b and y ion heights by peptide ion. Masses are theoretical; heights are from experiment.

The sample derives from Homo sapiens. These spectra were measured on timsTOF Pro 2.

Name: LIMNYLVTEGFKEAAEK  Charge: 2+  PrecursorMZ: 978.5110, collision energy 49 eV
```
  347.193	62 y3
  635.322	41 b5
  675.367	100 y6
  748.406	36 b6
  822.436	32 y7
  847.475	45 b7
  879.457	66 y8
  1008.500	34 y9
  1109.547	46 y10
  1208.616	35 y11
  1321.700	44 y12
  1538.792	18 b13
```

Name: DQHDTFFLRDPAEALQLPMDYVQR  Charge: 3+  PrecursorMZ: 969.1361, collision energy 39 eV
```
  381.152	69 b3
  496.179	29 b4
  565.309	36 y4
  597.226	39 b5
  638.291	66 b10++
  667.350	48 y11++
  686.818	47 b11++
  722.336	45 b12++
  731.872	70 y12++
  744.295	52 b6
  786.857	51 b13++
  811.377	7 y6
  822.376	48 b14++
  878.918	90 b15++
  908.429	64 y7
  942.947	53 b16++
  999.489	45 b17++
  1004.447	36 b8
  1021.514	32 y8
  1149.572	6 y9
  1155.091	31 y19++
  1160.548	31 b9
  1171.050	15 b20++
  1205.615	44 y20++
  1252.581	100 b21++
  1262.656	31 y10
  1263.128	41 y21++
  1275.575	27 b10
  1333.693	71 y11
  1366.145	57 b23++
  1395.687	6 y23++
  1443.665	30 b12
  1533.773	17 y13
```

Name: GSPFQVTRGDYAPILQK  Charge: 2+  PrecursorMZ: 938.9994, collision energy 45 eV
```
  275.171	65 y2
  598.392	97 y5
  669.429	100 y6
  832.493	70 y7
  873.458	69 b8
  947.520	66 y8
  1208.569	23 b11
  1279.607	82 b12
```

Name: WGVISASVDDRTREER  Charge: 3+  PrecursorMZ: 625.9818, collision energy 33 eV
```
  244.108	72 b2
  343.176	51 b3
  423.731	88 y6++
  456.261	65 b4
  481.244	82 y7++
  588.292	60 y9++
  667.326	53 y11++
  710.842	76 y12++
  767.384	100 y13++
  786.892	70 b14++
  816.919	65 y14++
  845.429	83 y15++
  846.454	89 y6
  1030.484	46 b10
  1262.608	32 y10
```

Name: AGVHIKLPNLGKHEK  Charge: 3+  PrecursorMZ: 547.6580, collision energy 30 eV
```
  276.155	83 y2
  360.232	96 b7++
  365.193	73 b4
  408.758	65 b8++
  413.214	100 y3
  461.759	66 y8++
  478.277	49 b5
  518.301	96 y9++
  522.322	74 b10++
  541.309	40 y4
  582.348	75 y10++
  598.331	84 y5
  606.372	65 b6
  614.880	51 b12++
  638.890	89 y11++
  683.409	73 b13++
  707.420	77 y12++
  711.415	39 y6
  719.456	64 b7
  747.931	58 b14++
  756.954	95 y13++
  816.509	55 b8
  825.458	75 y7
  922.510	61 y8
  930.552	55 b9
  1035.595	42 y9
```

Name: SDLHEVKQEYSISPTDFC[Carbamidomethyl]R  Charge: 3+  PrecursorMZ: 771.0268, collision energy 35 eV
```
  398.176	100 y6++
  469.241	64 b8++
  582.252	47 b5
  597.245	60 y4
  658.810	34 b11++
  795.345	49 y6
  815.880	77 y13++
  882.377	32 y7
  995.461	14 y8
```